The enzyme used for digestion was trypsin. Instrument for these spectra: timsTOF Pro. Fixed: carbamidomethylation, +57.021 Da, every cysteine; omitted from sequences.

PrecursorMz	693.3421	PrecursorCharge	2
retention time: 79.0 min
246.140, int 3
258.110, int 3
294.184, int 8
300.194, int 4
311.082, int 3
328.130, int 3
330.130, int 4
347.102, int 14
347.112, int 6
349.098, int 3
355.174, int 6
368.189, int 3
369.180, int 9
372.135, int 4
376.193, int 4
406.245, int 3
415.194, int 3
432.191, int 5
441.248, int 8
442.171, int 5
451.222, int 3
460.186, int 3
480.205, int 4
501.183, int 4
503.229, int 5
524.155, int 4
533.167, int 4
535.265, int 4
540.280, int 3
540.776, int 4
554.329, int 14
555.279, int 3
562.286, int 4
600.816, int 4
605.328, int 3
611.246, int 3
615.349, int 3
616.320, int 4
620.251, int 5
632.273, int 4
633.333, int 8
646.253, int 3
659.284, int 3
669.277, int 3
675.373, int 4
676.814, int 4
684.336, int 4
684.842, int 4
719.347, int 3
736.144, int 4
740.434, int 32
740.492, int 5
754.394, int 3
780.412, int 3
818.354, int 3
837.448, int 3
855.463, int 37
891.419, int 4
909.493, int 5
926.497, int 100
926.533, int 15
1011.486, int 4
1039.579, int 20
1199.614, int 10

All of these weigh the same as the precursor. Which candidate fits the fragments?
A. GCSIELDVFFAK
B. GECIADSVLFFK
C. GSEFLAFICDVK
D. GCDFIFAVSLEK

Answer: B, GECIADSVLFFK. b and y ions that find a matching peak: 0 for A, 11 for B, 0 for C and 0 for D.

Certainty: firm
Explained peaks: 294.184 y2, 300.194 SVL internal, 347.102 b3, 432.191 a4, 441.248 y3, 442.171 b4-H2O, 460.186 b4, 554.329 y4, 646.253 b6, 684.336 p-H2O²⁺, 684.842 p-H2O²⁺ isotope, 740.434 y6, 837.448 y7-H2O, 855.463 y7, 926.497 y8, 1039.579 y9, 1199.614 y10